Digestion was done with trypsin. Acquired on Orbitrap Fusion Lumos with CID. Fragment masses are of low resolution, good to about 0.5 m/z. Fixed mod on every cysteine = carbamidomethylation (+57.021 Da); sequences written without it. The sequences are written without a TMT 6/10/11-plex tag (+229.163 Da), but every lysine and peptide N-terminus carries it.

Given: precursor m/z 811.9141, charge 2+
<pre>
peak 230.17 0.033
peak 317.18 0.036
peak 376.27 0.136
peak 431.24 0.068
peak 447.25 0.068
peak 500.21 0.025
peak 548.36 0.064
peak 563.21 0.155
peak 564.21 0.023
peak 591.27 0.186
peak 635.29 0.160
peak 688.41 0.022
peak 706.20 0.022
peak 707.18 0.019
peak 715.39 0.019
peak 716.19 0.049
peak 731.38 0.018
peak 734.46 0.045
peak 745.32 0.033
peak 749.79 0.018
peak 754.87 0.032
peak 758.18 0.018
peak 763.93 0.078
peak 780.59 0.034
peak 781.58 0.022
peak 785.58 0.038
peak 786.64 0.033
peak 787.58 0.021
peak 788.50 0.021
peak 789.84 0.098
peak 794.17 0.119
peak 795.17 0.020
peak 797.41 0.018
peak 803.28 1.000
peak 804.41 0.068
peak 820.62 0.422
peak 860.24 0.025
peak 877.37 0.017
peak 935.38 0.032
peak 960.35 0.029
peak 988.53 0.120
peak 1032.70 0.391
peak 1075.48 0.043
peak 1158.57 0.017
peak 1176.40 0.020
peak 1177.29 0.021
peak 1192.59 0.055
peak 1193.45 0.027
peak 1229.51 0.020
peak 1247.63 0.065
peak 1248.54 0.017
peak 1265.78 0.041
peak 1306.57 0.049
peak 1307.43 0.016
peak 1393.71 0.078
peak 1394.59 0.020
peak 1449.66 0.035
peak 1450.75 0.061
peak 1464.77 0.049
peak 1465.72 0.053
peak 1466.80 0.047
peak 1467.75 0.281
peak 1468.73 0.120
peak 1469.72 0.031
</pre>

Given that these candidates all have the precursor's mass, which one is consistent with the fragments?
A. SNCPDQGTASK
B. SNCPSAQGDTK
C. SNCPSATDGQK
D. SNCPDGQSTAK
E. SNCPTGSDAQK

SNCPDGQSTAK, choice D. b and y ions matched in the spectrum: 14 for A, 10 for B, 10 for C, 20 for D and 11 for E.

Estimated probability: 99%
What each peak is:
| m/z | ion |
|---|---|
| 820.62 | y6 |
| 1032.70 | y8 |
| 591.27 | b3 |
| 635.29 | y4 |
| 563.21 | a3 |
| 376.27 | y1 |
| 988.53 | b7 |
| 447.25 | y2 |
| 431.24 | b2 |
| 1247.63 | b10 |
| 548.36 | y3 |
| 1192.59 | y9 |
| 1306.57 | y10 |
| 1075.48 | b8 |
| 317.18 | b1 |
| 745.32 | y5-H2O |
| 935.38 | y7 |
| 960.35 | a7 |
| 1193.45 | y9+i |
| 860.24 | b6 |
| 688.41 | b4 |
| 1229.51 | b10-H2O |
| 1248.54 | b10+i |
| 1158.57 | b9-H2O |
| 1307.43 | y10+i |